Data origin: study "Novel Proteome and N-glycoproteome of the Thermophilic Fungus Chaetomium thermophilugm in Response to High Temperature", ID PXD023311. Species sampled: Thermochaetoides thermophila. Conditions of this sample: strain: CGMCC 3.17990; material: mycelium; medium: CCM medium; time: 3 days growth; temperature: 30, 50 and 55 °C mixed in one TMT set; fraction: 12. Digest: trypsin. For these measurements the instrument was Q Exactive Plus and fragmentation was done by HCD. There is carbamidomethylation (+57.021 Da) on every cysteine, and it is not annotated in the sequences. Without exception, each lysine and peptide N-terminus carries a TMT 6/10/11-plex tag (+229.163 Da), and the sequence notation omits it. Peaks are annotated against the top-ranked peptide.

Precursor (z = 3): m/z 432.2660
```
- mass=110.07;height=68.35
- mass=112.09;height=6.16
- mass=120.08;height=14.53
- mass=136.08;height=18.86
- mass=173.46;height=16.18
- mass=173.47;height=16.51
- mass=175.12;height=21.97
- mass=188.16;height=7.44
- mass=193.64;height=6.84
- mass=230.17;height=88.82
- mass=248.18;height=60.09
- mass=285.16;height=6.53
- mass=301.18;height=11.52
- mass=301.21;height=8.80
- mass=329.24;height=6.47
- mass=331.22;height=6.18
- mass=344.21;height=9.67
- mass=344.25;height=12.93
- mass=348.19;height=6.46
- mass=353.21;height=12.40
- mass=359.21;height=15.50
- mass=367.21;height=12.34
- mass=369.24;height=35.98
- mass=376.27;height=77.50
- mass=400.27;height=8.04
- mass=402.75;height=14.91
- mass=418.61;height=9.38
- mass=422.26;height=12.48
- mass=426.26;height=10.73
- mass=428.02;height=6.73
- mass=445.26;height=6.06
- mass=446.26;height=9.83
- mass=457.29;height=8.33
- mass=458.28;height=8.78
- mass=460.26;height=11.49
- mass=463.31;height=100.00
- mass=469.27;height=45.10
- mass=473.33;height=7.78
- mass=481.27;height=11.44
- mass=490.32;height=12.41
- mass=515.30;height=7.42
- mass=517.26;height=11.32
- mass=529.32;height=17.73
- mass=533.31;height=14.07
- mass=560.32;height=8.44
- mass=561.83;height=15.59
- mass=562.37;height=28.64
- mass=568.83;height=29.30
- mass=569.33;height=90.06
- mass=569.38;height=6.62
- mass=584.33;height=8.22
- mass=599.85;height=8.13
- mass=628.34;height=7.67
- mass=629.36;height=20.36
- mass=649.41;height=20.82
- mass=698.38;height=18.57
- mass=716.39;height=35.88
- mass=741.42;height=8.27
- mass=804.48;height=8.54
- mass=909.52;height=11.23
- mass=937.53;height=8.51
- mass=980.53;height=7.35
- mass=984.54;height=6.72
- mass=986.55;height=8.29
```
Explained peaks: y2 at 463.31, intact tag at 230.17, y1 at 376.27, b4-NH3 at 716.39, y3 at 562.37, y4 at 649.41, b3-NH3 at 629.36, Imm-Y at 136.08, b4++ at 367.21, b6++ at 460.26, y6 at 909.52, p-H2O+++ at 426.26, y6-H2O++ at 446.26, b1++ at 193.64, Imm-R-NH3 at 112.09
Candidates: {"RPYSVSK": "98%"}
Calculated monoisotopic mass: 1293.7811 Da
Error: -3.8 ppm
Matched intensity: 37%
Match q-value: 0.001
Neutral mass: 1293.776 Da
Order not fixed by the main ion series: P2-Y3